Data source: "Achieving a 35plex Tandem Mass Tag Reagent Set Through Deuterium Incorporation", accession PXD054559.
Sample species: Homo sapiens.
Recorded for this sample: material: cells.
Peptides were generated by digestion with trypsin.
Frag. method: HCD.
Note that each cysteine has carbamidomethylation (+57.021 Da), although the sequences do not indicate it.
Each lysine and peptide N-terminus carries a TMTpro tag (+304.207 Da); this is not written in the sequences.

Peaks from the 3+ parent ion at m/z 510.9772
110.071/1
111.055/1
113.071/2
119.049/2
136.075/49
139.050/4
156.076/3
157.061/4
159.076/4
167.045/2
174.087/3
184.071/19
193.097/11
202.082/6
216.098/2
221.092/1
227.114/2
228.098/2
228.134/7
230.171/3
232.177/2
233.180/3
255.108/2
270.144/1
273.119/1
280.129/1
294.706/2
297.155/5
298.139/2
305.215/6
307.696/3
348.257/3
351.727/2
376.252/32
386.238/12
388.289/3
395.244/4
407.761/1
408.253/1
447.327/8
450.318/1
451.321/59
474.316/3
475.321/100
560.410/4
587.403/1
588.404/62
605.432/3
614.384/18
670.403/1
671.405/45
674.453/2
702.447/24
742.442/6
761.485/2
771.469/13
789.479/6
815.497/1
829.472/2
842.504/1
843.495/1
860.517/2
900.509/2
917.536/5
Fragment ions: 451.321: y1+; 614.384: y2+; 307.696: y2++; 671.405: y3+; 742.442: y4+; 829.472: y5+; 376.252: b1+; 475.321: b2+; 588.404: b3+; 702.447: b4+; 789.479: b5+; 860.517: b6+; 917.536: b7+; 771.469: b5-H2O+; 842.504: b6-H2O+; 843.495: b6-NH3+; 900.509: b7-NH3+; 348.257: a1+; 447.327: a2+; 560.410: a3+; 674.453: a4+; 761.485: a5+; 159.076: internal SA; 174.087: internal NS-CO; 184.071: internal NS-H2O; 193.097: internal GY-CO; 202.082: internal NS; 216.098: internal SAG; 221.092: internal GY; 228.134: internal IN; 255.108: internal NSA-H2O; 273.119: internal NSA; 136.075: Y immonium; 305.215: cleaved tag
Match: AVINSAGYK, very high, 99%
PTMs: only the fixed ones; Formula: C57[13C]14H117N13[15N]4O19; Calculated monoisotopic mass: 1529.9063 Da; Error: +2.3 ppm; From protein: Protein Niban 2 (NIBAN2, Q96TA1); Protein positions: 115-123; Organism: Homo sapiens; Order taken from the database: none